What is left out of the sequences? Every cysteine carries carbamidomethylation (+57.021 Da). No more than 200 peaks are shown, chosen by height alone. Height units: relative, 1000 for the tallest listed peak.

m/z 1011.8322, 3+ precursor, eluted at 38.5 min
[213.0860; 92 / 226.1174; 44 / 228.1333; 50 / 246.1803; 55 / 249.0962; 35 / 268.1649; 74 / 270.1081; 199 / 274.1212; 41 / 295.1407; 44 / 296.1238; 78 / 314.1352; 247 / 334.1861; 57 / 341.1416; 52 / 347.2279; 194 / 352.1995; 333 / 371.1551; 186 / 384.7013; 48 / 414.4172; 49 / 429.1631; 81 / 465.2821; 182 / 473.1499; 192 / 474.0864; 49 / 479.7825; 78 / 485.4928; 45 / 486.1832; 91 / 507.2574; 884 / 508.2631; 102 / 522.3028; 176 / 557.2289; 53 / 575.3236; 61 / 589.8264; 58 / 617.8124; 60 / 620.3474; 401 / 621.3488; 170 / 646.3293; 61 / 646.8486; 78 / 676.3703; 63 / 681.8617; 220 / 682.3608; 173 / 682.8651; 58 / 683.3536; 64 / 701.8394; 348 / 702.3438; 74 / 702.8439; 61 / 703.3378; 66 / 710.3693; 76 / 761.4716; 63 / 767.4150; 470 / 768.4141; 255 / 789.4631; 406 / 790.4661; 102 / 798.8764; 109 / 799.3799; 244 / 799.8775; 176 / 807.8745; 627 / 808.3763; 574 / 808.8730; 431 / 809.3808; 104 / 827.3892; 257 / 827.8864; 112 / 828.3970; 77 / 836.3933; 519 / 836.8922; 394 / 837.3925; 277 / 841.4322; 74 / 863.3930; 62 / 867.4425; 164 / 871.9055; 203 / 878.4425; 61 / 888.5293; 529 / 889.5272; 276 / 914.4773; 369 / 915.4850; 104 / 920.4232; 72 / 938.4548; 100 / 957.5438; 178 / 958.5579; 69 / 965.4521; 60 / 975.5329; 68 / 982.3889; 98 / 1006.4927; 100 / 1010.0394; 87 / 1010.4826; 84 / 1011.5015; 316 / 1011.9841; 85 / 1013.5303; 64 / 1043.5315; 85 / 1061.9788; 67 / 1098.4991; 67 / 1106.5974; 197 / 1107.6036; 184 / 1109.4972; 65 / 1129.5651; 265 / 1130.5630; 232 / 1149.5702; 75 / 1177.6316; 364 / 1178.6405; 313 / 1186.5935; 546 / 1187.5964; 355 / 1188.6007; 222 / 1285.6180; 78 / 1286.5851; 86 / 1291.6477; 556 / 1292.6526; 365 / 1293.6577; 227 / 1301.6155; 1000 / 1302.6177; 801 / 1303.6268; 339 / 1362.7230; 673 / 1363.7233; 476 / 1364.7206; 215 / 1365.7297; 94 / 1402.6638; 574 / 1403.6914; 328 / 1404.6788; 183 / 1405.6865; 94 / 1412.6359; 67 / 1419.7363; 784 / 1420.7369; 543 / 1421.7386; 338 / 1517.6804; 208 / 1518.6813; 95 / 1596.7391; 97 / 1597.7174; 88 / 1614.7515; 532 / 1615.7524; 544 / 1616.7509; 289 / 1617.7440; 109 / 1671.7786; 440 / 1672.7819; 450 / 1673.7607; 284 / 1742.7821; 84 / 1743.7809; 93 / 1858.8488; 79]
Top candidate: LTHLGPGIVSMANAGPDTN[+0.9840]GSQFFICTVK, 99%
Precursor error: +0.4 ppm
Cleavages seen: 22 of 28
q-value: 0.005
Residues whose order the peaks leave open: L1-H3, P6-G7, S10-M11, S21-Q22, V28-K29
Interpreted peaks: 1301.62 = y11+, 507.26 = y4+, 1302.62 = y11+ M+1, 1419.74 = b15+, 1362.72 = b14+, 807.87 = y14++, 1402.66 = y12+, 808.38 = y14++ M+1, 1186.59 = y10+, 1615.75 = y14+ M+1, 1420.74 = b15+ M+1, 1614.75 = y14+, 888.53 = b9+, 836.39 = y15++, 1363.72 = b14+ M+1, 767.42 = y6+, 1672.78 = y15+ M+1, 1671.78 = y15+, 808.87 = y14++ M+2, 789.46 = b8+, 620.35 = y5+, 836.89 = y15++ M+1, 914.48 = y7+, 1177.63 = b12+, 1187.60 = y10+ M+1, 701.84 = y12++, 1303.63 = y11+ M+2, 1421.74 = b15+ M+2, 352.20 = b3+, 1178.64 = b12+ M+1, 1616.75 = y14+ M+2, 837.39 = y15++ M+2, 889.53 = b9+ M+1, 1129.57 = y9+, 827.39 = y15-H2O++, 768.41 = y6+ M+1, 314.14 = internal PDT, 1130.56 = y9+ M+1, 1188.60 = y10+ M+2, 681.86 = b14++, 1364.72 = b14+ M+2, 1517.68 = y13+, 871.91 = y16++, 270.11 = internal GPD, 1106.60 = b11+, 347.23 = y3+, 371.16 = internal GPDT, 1107.60 = b11+ M+1, 465.28 = b4+, 957.54 = b10-H2O+, 522.30 = b5+, 682.36 = b14++ M+1, 621.35 = y5+ M+1, 827.89 = y15-H2O++ M+1, 798.88 = y14-H2O++, 1617.74 = y14+ M+3, 809.38 = y14++ M+3, 915.49 = y7+ M+1, 790.47 = b8+ M+1, 508.26 = y4+ M+1, 1596.74 = y14-H2O+, 1518.68 = y13+ M+1, 1365.73 = b14+ M+3, 1743.78 = y16+ M+1, 213.09 = internal PD, 486.18 = internal PDTN[+0.9840]G, 1597.72 = y14-NH3+, 1742.78 = y16+, 429.16 = internal PDTN[+0.9840], 296.12 = internal PDT-H2O, 710.37 = b15++, 268.16 = internal LGP, 702.34 = y12++ M+1, 920.42 = y17-NH3++, 676.37 = b7+, 863.39 = y16-NH3++, 702.84 = y12++ M+2, 682.87 = b14++ M+2, 334.19 = b3-H2O+, 246.18 = y2+, 226.12 = internal AGP, 295.14 = internal FF, 274.12 = internal IC

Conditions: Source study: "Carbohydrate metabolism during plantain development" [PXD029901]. The sample comes from Musa AAB Group. Lyophilized fruit pulp; phenol extraction with ammonium acetate precipitation; 20 µg protein trypsin digested, C18 spin column cleanup; Ultimate 3000 UPLC with Q Exactive Orbitrap; label-free quantification in Progenesis with Mascot search. Conditions of this sample: material: fruit pulp; extract: phenol extraction, ammonium acetate precipitation, tryptic digest. Digestion of the proteins employed trypsin. Measured on Q Exactive.